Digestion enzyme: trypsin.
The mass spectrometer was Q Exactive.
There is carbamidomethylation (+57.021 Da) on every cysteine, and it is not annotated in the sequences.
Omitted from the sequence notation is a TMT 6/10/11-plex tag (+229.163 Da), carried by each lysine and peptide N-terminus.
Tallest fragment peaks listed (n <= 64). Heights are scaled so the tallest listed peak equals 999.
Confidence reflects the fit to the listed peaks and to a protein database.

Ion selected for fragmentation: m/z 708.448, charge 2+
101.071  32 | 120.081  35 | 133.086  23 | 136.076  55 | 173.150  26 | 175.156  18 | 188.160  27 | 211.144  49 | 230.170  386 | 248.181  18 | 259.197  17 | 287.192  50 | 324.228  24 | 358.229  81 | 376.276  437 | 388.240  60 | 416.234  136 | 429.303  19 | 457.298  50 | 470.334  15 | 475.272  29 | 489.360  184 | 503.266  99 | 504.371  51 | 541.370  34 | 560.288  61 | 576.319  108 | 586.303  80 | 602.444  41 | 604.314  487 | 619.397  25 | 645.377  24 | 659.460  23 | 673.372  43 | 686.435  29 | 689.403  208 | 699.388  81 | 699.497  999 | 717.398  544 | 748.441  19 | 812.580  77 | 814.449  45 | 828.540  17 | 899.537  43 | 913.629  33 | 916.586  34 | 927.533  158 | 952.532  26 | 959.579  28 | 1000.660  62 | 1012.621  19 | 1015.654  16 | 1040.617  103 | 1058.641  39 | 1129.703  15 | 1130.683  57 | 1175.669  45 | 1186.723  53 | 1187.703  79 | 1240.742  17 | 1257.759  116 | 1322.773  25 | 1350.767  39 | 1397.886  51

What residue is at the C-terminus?
Residue: lysine (K).

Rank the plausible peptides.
{"GESTIPLIK": 0.99}

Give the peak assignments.
y1: 376.28
y2: 489.36
y3: 602.44
y4: 699.50
y5: 812.58
y6: 913.63
y7: 1000.66
y8: 1129.70
b1: 287.19
b2: 416.23
b3: 503.27
b4: 604.31
b5: 717.40
b6: 814.45
b7: 927.53
b8: 1040.62
b4-H2O: 586.30
b5-H2O: 699.39
a1: 259.20
a2: 388.24
a3: 475.27
a4: 576.32
a5: 689.40
a7: 899.54
a8: 1012.62
int(IP): 211.14
int(IPL): 324.23
cleaved tag: 230.17

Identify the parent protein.
Transaldolase (GAY51_06155, A0A6A9GXM1), residues 98 to 106; number of other genes with the same peptide: 3.

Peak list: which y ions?
y1, y2, y3, y4, y5, y6, y7 and y8.

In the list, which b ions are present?
b1, b2, b3, b4, b5, b6, b7 and b8.

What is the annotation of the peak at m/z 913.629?
m/z 913.629: y6, the last 6 residues (TIPLIK), charge 1+.